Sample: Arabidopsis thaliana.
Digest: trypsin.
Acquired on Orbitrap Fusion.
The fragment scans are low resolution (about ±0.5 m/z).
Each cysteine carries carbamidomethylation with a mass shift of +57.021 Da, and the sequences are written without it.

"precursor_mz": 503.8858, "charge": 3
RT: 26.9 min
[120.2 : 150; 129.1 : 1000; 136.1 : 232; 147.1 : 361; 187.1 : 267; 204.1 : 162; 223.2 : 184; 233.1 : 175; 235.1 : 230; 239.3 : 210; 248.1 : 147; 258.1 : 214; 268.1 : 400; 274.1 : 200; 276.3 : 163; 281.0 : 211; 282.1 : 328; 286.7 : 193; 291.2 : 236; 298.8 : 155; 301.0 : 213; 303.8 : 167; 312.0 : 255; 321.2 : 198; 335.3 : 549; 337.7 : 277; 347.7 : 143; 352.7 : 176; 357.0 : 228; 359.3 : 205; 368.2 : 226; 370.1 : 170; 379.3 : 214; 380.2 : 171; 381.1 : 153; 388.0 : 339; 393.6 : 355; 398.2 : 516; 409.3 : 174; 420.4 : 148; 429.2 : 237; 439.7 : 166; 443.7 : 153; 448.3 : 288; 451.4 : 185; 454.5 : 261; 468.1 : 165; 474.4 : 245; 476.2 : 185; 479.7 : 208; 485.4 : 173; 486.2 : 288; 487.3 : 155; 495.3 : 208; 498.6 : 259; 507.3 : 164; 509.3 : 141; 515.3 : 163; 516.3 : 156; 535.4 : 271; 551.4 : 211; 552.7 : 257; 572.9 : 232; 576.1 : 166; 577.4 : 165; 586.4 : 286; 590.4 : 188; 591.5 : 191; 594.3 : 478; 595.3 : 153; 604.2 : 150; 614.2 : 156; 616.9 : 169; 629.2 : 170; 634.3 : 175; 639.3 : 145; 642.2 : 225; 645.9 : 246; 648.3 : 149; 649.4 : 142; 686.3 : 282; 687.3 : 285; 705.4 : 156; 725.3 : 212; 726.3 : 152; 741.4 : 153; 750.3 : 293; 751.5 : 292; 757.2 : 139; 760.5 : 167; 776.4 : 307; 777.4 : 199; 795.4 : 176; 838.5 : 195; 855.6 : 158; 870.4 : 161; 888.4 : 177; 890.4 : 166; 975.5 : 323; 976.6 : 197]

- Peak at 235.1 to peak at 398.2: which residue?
  The gap amounts to 163.1; the matching residue is tyrosine (Y) at residue mass 163.1.

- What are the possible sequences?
  HPYHSYMDSTSGK
Estimated confidence: almost certain
Alternative assignments: none

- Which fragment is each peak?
  147.1 -> y1; 204.1 -> y2; 291.2 -> y3; 594.3 -> y6; 725.3 -> y7; 888.4 -> y8; 975.5 -> y9; 235.1 -> b2; 398.2 -> b3; 268.1 -> b4²⁺; 393.6 -> b6²⁺; 129.1 -> y1-H2O; 187.1 -> y2-NH3; 507.3 -> a4 or b8-H2O²⁺; 136.1 -> Y immonium; 595.3 -> y6 iso1; 976.6 -> y9 iso1